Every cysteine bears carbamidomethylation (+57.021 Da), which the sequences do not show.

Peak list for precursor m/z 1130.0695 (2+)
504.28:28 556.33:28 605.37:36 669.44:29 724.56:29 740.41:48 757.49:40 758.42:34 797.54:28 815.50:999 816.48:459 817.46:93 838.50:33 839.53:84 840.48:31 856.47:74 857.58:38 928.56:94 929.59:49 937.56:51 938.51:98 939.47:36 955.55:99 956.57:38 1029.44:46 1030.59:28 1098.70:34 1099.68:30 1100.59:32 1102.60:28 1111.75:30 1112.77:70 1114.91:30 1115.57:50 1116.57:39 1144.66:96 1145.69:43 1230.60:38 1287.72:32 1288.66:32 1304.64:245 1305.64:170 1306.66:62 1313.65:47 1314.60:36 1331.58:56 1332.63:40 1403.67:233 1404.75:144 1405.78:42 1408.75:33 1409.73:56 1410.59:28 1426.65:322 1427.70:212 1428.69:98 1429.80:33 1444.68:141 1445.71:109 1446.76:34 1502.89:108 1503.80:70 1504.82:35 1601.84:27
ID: NSVIDEVVVCDTIPLTDEIK
Certainty: 99%
Modifications: only the fixed ones | Precursor mass error: -4.7 ppm | Backbone bonds with an ion: 10 of 19 | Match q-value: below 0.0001 | Precursor neutral mass: 2258.124 Da
Peak labels: [(504.28, "y_4"), (605.37, "y_5"), (815.50, "y_7"), (928.56, "y_8"), (1144.66, "y_10"), (1304.64, "y_11"), (1403.67, "y_12"), (1502.89, "y_13"), (1601.84, "y_14"), (757.49, "b_7"), (856.47, "b_8"), (955.55, "b_9"), (1115.57, "b_10"), (1230.60, "b_11"), (1331.58, "b_12"), (1444.68, "b_13"), (797.54, "y_7-H2O"), (1287.72, "y_11-NH3"), (740.41, "b_7-NH3"), (838.50, "b_8-H2O"), (839.53, "b_8-NH3"), (937.56, "b_9-H2O"), (938.51, "b_9-NH3"), (1313.65, "b_12-H2O"), (1426.65, "b_13-H2O"), (816.48, "y_7 isotope"), (840.48, "b_8-NH3 isotope"), (857.58, "b_8 isotope"), (929.59, "y_8 isotope"), (939.47, "b_9-NH3 isotope"), (956.57, "b_9 isotope"), (1116.57, "b_10 isotope"), (1145.69, "y_10 isotope"), (1305.64, "y_11 isotope"), (1332.63, "b_12 isotope"), (1404.75, "y_12 isotope"), (1445.71, "b_13 isotope"), (1503.80, "y_13 isotope")]

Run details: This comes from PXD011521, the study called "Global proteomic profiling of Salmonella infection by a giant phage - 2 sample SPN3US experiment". Digest: trypsin. The instrument was LTQ Orbitrap Velos. Fragment m/z values are accurate only to about 0.5.